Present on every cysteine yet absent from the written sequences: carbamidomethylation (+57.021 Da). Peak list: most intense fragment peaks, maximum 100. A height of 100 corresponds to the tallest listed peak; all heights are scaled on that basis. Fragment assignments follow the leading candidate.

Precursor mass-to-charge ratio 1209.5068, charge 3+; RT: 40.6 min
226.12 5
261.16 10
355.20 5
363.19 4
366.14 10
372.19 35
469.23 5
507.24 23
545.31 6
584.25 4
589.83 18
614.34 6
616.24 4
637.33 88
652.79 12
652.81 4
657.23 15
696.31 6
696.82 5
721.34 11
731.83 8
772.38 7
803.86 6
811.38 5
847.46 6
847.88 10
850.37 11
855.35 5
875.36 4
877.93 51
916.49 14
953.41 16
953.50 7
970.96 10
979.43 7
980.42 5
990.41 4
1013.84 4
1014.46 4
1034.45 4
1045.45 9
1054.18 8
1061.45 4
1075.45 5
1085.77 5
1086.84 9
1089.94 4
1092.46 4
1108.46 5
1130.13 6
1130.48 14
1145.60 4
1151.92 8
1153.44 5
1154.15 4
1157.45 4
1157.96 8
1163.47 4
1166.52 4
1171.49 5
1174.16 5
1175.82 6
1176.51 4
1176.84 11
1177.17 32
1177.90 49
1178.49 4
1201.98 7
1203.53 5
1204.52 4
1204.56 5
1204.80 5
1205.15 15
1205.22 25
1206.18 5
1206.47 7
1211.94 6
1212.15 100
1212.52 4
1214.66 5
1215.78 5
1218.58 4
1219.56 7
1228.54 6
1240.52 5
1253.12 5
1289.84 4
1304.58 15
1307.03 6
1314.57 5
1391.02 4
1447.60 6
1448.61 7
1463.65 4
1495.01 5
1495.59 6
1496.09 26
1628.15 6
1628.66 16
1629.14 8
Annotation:
m/z 363.19: y3+ +SEK
m/z 507.24: y5+ +GS
m/z 721.34: y7+ +DV
m/z 850.37: y8+ +E
m/z 979.43: y9+ +E
m/z 1108.46: y10+ +E
m/z 1304.58: y12+ +PV
m/z 652.79: y12++
m/z 696.31: y13++ +S
m/z 731.83: y14++ +A
m/z 803.86: y16++ +GS
m/z 953.41: y19++ +PDS
m/z 1045.45: y21++ +PS
m/z 1157.45: y23++ +GS[Phospho]
m/z 1307.03: y26++ +PDS
m/z 1495.59: y29++ +PLS[Phospho]
m/z 1628.15: y32++ +PPA
m/z 372.19: b4+
m/z 469.23: b5+ +P
m/z 637.33: b7+ +PA
m/z 847.46: b9+ +PL
m/z 1014.46: b10+ +S[Phospho]
m/z 226.12: b3-H2O+
m/z 916.49: b10-H3PO4+
m/z 1176.84: parent-H3PO4+++
m/z 584.25: internal-PVEEE
m/z 1177.17: parent-H3PO4+++ isotope
ID: ATAQPPAPLS[Phospho]PDSGS[Phospho]PSPDSGSASPVEEEDVGSSEK [75%] or ATAQPPAPLS[Phospho]PDS[Phospho]GSPSPDSGSASPVEEEDVGSSEK [15%] or ATAQPPAPLS[Phospho]PDSGSPS[Phospho]PDSGSASPVEEEDVGSSEK [5%]
The peaks do not settle the modification site.
Neutral mass: 3625.499 Da

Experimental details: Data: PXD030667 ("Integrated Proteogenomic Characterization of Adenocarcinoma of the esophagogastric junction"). The sample comes from Homo sapiens. Proteolysis was carried out with trypsin. Recorded on autoflex.